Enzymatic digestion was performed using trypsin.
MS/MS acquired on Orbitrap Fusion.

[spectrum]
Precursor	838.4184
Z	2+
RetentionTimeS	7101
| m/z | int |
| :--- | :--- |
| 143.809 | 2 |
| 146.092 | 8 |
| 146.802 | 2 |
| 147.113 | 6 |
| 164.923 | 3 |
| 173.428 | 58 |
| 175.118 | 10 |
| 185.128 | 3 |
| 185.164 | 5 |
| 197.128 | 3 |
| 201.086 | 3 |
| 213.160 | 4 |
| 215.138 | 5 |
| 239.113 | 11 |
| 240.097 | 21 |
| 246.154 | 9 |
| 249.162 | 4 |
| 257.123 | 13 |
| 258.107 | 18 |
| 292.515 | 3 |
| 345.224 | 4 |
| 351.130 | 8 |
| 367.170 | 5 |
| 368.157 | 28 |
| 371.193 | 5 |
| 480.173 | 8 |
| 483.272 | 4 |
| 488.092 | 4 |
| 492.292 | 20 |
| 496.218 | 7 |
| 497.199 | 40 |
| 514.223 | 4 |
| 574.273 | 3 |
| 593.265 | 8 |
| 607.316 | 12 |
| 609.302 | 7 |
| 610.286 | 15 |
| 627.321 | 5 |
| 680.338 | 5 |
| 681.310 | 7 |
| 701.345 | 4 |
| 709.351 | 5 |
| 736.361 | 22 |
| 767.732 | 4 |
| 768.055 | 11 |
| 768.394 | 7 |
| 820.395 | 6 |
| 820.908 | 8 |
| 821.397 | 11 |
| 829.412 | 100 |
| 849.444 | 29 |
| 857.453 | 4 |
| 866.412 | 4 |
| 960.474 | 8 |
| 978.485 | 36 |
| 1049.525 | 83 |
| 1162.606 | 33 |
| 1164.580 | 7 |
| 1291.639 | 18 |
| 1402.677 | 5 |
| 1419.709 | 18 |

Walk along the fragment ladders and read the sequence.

The 2+ precursor ion, m/z 838.4184, has neutral mass 1674.822 Da.

y ladder from the C-terminus, baseline water + proton = 19.018:
y1 175.118: +156.100 = R
y2 246.154: +71.036 = A
y3 345.224: +99.070 = V
y4 492.292: +147.068 = F
y5 607.316: +115.024 = D
y6 736.361: +129.045 = E
y7 849.444: +113.083 = L/I
y8 978.485: +129.041 = E
y9 1049.525: +71.040 = A
y10 1162.606: +113.081 = L/I
y11 1291.639: +129.033 = E
y12 1419.709: +128.070 = Q
From the final y ion to the whole peptide (MH+): 256.12 = tentatively Q + Q

b fragments, read from the N-terminus, starting with one proton (1.007):
b2 257.123: +256.116 = tentatively Q + Q
b4 514.223: +257.100 = maybe A + W, or E + Q; order not shown

Partial sequence: <256.116>QELAELEDFVAR. I and L are not distinguished.

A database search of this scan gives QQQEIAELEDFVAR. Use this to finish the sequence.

256.116 Da is QQ, whose residues add up to 256.117.
Calculated mass 1674.821 Da; observed 1674.822 Da.

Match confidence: 99%
Marked peaks: 175.118 = y1; 246.154 = y2; 345.224 = y3; 492.292 = y4; 607.316 = y5; 736.361 = y6; 849.444 = y7; 978.485 = y8; 1049.525 = y9; 1162.606 = y10; 1291.639 = y11; 1419.709 = y12; 257.123 = b2; 514.223 = b4; 960.474 = y8-H2O; 1402.677 = y12-NH3; 701.345 = y12-H2O^2; 239.113 = b2-H2O; 240.097 = b2-NH3; 367.170 = b3-H2O; 368.157 = b3-NH3; 496.218 = b4-H2O; 497.199 = b4-NH3; 609.302 = b5-H2O; 610.286 = b5-NH3; 680.338 = b6-H2O; 681.310 = b6-NH3; 829.412 = prec-H2O^2; 185.128 = internal-IA; 201.086 = internal-AE; 258.107 = internal-QE; 371.193 = internal-QEI